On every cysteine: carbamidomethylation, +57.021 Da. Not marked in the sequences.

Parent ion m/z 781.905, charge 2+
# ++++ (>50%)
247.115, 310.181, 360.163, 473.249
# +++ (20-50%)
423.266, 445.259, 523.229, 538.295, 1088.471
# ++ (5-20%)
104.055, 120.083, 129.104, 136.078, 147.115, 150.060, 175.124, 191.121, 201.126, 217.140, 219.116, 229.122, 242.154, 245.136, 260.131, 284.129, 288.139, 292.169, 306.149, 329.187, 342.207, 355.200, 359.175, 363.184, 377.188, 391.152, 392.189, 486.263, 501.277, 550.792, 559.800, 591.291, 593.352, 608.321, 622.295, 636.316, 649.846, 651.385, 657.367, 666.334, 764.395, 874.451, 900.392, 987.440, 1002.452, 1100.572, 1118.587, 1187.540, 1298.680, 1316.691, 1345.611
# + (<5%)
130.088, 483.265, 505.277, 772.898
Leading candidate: AGIIHTPHGSFPTPM (99%)
Mods: none
Chemical formula: C71H107N19O19S
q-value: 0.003
Protein: Queuine tRNA-ribosyltransferase (tgt, A0A1D2LQ71)
Protein positions: 20-34
Species: Brochothrix thermosphacta
Observed mass: 1561.795 Da
Cleavage: one end was not made by the enzyme
Order taken from the database: A1-I3, I4-T6, P7-S10
Marked peaks:
mz,ion
247.115,y2+
608.321,b12++
242.154,b3+
120.083,F immonium
1298.680,b13-H2O+
593.352,b6+
1118.587,b11+
649.846,b13-H2O++
559.800,b11++
104.055,M immonium
550.792,b11-H2O++
1100.572,b11-H2O+
150.060,y1+
1316.691,b13+
486.263,b10++
772.898,p-H2O++

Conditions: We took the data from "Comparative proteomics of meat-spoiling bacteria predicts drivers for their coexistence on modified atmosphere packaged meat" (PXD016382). Conditions of this sample: material: bacterial cells; medium: meat simulation medium; time: exponential growth phase. Proteolysis was carried out with trypsin. Tandem mass spectra were obtained on Q Exactive HF-X by means of HCD fragmentation.